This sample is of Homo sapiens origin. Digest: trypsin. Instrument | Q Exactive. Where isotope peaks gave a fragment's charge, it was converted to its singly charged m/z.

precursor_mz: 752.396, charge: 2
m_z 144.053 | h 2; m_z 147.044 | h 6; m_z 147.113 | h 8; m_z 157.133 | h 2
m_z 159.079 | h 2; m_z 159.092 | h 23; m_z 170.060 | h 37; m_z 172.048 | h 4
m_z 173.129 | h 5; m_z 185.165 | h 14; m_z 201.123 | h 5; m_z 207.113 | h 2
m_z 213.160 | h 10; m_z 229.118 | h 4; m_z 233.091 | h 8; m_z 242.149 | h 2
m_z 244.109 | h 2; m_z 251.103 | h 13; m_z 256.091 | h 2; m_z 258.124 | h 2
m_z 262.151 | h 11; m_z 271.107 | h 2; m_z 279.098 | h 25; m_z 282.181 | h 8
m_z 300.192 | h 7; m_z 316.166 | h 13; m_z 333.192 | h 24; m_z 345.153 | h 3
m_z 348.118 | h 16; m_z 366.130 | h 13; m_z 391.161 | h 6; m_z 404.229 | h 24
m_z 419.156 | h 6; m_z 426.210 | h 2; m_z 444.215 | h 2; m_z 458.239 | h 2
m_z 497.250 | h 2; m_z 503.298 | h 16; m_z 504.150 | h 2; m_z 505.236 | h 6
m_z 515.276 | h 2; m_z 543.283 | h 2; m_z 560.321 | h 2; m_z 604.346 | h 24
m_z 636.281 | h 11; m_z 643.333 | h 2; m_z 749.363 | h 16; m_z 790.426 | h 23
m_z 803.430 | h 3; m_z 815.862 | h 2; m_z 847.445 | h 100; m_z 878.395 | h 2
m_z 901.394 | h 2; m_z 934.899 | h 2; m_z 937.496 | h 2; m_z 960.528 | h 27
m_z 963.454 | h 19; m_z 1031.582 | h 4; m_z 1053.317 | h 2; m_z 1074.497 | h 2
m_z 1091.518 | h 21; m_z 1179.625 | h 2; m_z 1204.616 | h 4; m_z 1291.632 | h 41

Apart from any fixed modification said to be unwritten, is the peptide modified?
Nope.

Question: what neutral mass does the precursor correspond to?
Neutral mass: 1502.777 Da; formula: (m/z − 1.00728) × 2.

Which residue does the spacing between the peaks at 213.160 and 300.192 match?
The spacing of 87.032 matches serine (S), whose residue mass is 87.032.

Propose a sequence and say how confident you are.
IVSLQDVLMQDSR [almost certain, 99%]

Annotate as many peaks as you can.
185.165  a2
213.160  b2
262.151  y2
282.181  b3-H2O
300.192  b3
505.236  y4
636.281  y5
749.363  y6
963.454  y8
1074.497  y9-NH3
1091.518  y9
1291.632  y11

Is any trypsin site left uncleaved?
No missed sites.

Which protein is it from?
Cyclin-dependent kinase 1 (CDK1, P06493), residues 63 to 75.

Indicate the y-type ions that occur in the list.
y2, y4, y5, y6, y8, y9 and y11.

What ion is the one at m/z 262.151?
Peak at m/z 262.151, assigned y2: the last 2 residues (SR), charge 1+.